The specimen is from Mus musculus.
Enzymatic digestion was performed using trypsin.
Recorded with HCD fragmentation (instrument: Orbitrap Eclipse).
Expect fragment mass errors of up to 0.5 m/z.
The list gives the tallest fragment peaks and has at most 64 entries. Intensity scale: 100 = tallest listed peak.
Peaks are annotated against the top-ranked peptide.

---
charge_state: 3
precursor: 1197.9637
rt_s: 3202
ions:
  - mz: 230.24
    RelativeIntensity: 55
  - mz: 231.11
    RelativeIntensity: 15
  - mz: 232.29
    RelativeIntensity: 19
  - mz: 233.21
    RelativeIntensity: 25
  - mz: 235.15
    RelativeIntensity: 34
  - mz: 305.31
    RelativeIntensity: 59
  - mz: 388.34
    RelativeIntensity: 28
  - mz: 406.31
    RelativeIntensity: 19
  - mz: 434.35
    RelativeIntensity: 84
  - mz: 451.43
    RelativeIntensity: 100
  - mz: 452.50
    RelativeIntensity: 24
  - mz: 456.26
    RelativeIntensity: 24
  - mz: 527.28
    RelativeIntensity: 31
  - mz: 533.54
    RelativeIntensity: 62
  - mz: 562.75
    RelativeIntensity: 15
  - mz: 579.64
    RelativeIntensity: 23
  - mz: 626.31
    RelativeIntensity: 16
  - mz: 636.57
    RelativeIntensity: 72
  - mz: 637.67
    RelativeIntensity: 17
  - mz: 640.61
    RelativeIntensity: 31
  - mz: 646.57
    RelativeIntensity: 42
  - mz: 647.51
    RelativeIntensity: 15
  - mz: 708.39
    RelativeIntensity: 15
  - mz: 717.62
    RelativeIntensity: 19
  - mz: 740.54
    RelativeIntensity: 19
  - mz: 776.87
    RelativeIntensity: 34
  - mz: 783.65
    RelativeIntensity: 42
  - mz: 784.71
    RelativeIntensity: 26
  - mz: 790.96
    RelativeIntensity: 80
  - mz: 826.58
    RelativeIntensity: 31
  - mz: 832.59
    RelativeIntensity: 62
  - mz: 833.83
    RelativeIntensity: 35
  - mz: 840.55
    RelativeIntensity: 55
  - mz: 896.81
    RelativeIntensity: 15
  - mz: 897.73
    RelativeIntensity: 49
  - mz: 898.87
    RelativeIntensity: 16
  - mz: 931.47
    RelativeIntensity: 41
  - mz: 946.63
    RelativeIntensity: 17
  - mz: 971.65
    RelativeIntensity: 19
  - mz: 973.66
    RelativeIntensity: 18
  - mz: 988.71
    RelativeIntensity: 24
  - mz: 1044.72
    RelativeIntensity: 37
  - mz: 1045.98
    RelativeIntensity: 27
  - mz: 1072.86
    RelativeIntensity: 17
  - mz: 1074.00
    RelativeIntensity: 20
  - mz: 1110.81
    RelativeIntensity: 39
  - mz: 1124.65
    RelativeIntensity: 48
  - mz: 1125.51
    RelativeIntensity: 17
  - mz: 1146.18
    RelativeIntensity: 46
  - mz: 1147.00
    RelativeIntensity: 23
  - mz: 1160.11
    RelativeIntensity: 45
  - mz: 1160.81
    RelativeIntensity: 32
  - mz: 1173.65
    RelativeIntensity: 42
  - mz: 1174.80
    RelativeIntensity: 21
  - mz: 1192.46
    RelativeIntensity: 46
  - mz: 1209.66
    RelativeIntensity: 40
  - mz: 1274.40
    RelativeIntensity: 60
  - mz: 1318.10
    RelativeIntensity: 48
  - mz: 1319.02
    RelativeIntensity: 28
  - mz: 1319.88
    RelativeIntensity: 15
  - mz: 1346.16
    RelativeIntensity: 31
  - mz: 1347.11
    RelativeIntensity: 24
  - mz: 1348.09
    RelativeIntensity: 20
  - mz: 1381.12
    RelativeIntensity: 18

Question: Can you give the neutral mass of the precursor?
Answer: Taking the proton mass 1.00728 off the m/z and then multiplying by 3 gives 3590.869 Da.

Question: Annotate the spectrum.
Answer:
- y1, 451.43
- y2, 579.64
- y3, 636.57
- y4, 783.65
- y5, 897.73
- y6, 1044.72
- y7, 1173.65
- y21(2+), 1381.12
- b1, 434.35
- b2, 533.54
- b3, 646.57
- b4, 717.62
- b5, 832.59
- b6, 988.71
- b13(2+), 896.81
- b16(2+), 1074.00
- b18(2+), 1160.81
- b6-NH3, 971.65
- a1, 406.31
- p-H2O(3+), 1192.46
- y1 M+1, 452.50
- y3 M+1, 637.67
- b3 M+1, 647.51
- y4 M+1, 784.71
- y5 M+1, 898.87
- y7 M+1, 1174.80

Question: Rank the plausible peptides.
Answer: (tmtpro)-EVLADRPLFPHVLCHNCAVEFNFGQK(tmtpro)
Certainty: almost certain
Lower-ranked matches: n/a

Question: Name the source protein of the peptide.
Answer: Heterogeneous nuclear ribonucleoprotein U (Hnrnpu, Q8VEK3), residues 413 to 438.